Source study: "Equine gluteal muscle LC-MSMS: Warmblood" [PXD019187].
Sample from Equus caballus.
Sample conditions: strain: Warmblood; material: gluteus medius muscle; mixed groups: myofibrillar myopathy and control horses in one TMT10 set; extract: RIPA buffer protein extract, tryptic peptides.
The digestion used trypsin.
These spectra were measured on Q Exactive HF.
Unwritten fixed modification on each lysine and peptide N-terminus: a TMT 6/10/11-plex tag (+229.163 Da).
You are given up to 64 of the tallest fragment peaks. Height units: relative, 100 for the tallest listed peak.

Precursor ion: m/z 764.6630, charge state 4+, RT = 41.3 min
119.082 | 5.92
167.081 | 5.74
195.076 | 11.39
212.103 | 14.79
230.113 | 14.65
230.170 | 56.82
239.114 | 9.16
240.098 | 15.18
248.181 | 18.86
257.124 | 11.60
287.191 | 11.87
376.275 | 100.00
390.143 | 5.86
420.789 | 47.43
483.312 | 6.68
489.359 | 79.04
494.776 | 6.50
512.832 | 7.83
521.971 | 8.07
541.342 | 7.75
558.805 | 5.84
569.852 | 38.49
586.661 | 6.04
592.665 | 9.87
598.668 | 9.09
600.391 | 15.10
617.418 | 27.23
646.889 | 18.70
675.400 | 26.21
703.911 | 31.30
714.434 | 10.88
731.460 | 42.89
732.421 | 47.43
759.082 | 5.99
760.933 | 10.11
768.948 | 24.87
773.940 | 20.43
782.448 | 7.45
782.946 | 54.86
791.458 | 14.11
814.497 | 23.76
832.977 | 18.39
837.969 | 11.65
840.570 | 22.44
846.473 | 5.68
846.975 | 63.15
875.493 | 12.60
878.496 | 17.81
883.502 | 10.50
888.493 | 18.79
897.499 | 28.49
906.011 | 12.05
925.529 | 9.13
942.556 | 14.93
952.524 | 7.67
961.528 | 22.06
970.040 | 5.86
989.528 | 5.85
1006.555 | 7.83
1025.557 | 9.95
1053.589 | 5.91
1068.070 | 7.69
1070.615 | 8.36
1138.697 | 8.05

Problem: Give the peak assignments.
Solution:
376.275,y1 +K
489.359,y2 +L
617.418,y3 +Q
731.460,y4 +N
878.496,y5 +M(+15.99)
1006.555,y6 +Q
287.191,b1 +G
483.312,b3 +PV
840.570,b4 +K
420.789,b4(2+)
512.832,b6(2+) +PS
541.342,b7(2+) +G
1138.697,b8 +G
569.852,b8(2+)
646.889,b10(2+) +PG
675.400,b11(2+) +G
703.911,b12(2+) +G
732.421,b13(2+) +G
782.946,b14(2+) +T
846.975,b15(2+) +Q
897.499,b16(2+) +T
961.528,b17(2+) +Q
1025.557,b18(2+) +Q
600.391,y3-NH3
714.434,y4-NH3
814.497,y5-CH4SO
942.556,y6-CH4SO
989.528,y6-NH3
1070.615,y7-CH4SO
773.940,b14-H2O(2+)
837.969,b15-H2O(2+)
888.493,b16-H2O(2+)
952.524,b17-H2O(2+)
212.103,int(GGP)
230.113,int(TQ)
257.124,int(QQ)
390.143,int(QM(+15.99)N)
230.170,whole tag

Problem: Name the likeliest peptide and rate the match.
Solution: GPVKPSGGPGGGGTQTQQQM(+15.99)NQLK
Certainty: confident, 99%

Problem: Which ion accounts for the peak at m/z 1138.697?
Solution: m/z 1138.697: b8, the first 8 residues (GPVKPSGG), charge 1+.

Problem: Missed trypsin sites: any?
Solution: Missed sites: 0.